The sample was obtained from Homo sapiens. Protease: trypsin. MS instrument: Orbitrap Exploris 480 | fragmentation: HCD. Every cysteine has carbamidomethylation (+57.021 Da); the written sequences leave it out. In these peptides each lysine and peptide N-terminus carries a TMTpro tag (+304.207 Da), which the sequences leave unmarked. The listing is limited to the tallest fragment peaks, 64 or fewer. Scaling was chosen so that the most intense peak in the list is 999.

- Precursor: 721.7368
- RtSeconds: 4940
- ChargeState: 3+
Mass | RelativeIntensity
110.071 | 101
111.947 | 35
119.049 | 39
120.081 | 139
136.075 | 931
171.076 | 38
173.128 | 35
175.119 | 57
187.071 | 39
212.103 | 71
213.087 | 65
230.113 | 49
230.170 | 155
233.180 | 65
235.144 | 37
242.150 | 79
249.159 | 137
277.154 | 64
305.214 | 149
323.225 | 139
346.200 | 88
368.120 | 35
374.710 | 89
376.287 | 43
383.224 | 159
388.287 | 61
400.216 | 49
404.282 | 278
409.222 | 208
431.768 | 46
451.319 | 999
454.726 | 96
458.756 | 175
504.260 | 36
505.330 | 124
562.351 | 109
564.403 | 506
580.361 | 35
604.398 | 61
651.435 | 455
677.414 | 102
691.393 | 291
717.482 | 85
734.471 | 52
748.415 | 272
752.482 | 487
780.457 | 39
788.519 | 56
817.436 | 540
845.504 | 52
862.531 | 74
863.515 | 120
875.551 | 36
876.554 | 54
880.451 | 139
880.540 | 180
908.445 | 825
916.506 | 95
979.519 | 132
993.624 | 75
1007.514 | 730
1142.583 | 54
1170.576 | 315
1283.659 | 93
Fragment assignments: 451.319 y1 +K, 564.403 y2 +L, 651.435 y3 +S, 752.482 y4 +T, 880.540 y5 +Q, 993.624 y6 +L, 404.282 b1 +V, 505.330 b2 +T, 562.351 b3 +G, 691.393 b4 +E, 748.415 b5 +G, 908.445 b6 +C, 1007.514 b7 +V, 1170.576 b8 +Y, 1283.659 b9 +L, 734.471 y4-H2O, 862.531 y5-H2O, 863.515 y5-NH3, 431.768 y5-H2O(2+), 376.287 a1, 880.451 a6, 979.519 a7, 1142.583 a8, 187.071 int. GE, 212.103 int. QT-H2O, 230.113 int. QT, 242.150 int. LQ, 249.159 int. YL-CO, 277.154 int. YL, 136.075 imm Y, 305.214 intact tag
Interpretation: VTGEGCVYLQTSLK
Certainty: very high, 99%
Alternatives: n/a
Mods: only the fixed ones | Molecular formula: C83[13C]14H161N19[15N]4O29S | Calculated mass: 2162.1902 Da | Error: -0.8 ppm | Backbone bonds with an ion: 13 of 13 | Observed mass: 2162.189 Da | Order not shown by the fragments: none